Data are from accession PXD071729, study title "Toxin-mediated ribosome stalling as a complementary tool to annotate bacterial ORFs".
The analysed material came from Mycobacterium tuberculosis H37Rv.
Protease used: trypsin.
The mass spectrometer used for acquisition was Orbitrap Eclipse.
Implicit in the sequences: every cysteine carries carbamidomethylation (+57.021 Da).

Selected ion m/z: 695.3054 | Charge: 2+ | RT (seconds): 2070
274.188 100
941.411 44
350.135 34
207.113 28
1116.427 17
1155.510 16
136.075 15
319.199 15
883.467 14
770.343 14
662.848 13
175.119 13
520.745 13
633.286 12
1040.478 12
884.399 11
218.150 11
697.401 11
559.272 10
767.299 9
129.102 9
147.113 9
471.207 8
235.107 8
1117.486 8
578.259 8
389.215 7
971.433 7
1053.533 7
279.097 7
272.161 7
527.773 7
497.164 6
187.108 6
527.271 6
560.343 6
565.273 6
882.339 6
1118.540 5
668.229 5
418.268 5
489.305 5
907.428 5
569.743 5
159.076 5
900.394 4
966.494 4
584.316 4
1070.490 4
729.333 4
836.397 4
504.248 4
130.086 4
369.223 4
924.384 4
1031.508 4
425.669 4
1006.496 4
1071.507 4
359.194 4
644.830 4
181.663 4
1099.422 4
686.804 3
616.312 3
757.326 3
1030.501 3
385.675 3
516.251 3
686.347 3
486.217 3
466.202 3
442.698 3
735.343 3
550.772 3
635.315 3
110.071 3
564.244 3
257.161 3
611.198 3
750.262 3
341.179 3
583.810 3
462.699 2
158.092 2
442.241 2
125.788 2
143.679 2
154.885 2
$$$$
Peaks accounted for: y1 = 175.119 | y2 = 274.188 | y3 = 389.215 | y4 = 504.248 | y5 = 633.286 | y6 = 770.343 | y6^2+ = 385.675 | y7 = 884.399 | y7^2+ = 442.698 | y8 = 941.411 | y8^2+ = 471.207 | y9 = 1040.478 | y9^2+ = 520.745 | y10 = 1155.510 | y10^2+ = 578.259 | b2 = 235.107 | b3 = 350.135 | b7 = 757.326 | b10 = 1116.427 | y1-17 = 158.092 | y2-17 = 257.161 | y8-17 = 924.384 | y8-17^2+ = 462.699 | y10-17^2+ = 569.743 | a2 = 207.113 | a7 = 729.333 | int YD = 279.097 | int HEDD = 497.164 | H immonium = 110.071 | Y immonium = 136.075
Best candidate: AYDVGNHEDDVR - confident
Modifications: none | Calculated mass: 1388.5957 Da | Mass error: +0.4 ppm | Share of listed intensity explained: 57% | Bonds covered: 10 of 11
Likely co-fragmented peptide: TGLSM(+15.99)GEHAAVTAK (2+), giving y1 = 147.113 | b2 = 159.076 | y2 = 218.150 | b3 = 272.161 | y3 = 319.199 | b4 = 359.194 | y4 = 418.268 | y5 = 489.305 | y6 = 560.343 | y7 = 697.401 | y9 = 883.467 | b9 = 900.394 | b10 = 971.433 | y10 = 1030.501 | b11 = 1070.490